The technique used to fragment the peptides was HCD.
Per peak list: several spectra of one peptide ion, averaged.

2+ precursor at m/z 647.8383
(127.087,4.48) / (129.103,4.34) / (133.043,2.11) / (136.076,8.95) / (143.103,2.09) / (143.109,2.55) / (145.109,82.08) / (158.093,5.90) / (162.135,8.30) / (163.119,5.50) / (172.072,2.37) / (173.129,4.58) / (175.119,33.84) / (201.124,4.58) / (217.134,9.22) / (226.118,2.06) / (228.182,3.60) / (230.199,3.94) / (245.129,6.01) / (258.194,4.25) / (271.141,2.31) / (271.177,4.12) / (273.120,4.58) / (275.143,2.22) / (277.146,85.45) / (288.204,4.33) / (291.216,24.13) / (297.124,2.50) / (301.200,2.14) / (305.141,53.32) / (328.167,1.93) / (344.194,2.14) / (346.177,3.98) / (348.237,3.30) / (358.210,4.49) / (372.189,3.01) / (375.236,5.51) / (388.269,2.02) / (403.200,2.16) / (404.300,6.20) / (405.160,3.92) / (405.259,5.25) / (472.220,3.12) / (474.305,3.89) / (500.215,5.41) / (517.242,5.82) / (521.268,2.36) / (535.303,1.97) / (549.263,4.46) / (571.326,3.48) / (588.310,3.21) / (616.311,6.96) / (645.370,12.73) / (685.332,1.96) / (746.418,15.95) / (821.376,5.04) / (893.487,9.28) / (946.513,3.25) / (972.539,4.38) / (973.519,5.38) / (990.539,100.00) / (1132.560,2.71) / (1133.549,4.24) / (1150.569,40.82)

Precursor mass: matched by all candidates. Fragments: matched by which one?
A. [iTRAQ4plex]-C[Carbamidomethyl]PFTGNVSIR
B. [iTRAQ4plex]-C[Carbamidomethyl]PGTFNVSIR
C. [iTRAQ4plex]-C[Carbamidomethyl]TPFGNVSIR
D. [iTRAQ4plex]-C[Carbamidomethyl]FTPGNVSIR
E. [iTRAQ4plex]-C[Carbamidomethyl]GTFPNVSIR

Option A. The matched b and y ions number 11 for A, 8 for B, 8 for C, 8 for D and 7 for E.

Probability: 0.99
Peak labels: 133.043: imm. C(cam) | 145.109: cleaved tag | 158.093: y1-NH3 | 172.072: internal GN | 173.129: internal SI-CO | 175.119: y1 | 201.124: internal SI | 217.134: internal PF-CO | 245.129: internal PF | 271.141: internal GNV | 271.177: y2-NH3 | 273.120: internal TGN | 277.146: a1 | 288.204: y2 | 305.141: b1 | 328.167: internal PFT-H2O | 346.177: internal PFT | 358.210: y3-NH3 | 372.189: internal TGNV | 375.236: y3 | 403.200: internal PFTG | 474.305: y4 | 517.242: internal PFTGN | 521.268: a3 | 549.263: b3 | 571.326: y5-NH3 | 616.311: internal PFTGNV | 645.370: y6 | 746.418: y7 | 821.376: b6 | 893.487: y8 | 973.519: y9-NH3 | 990.539: y9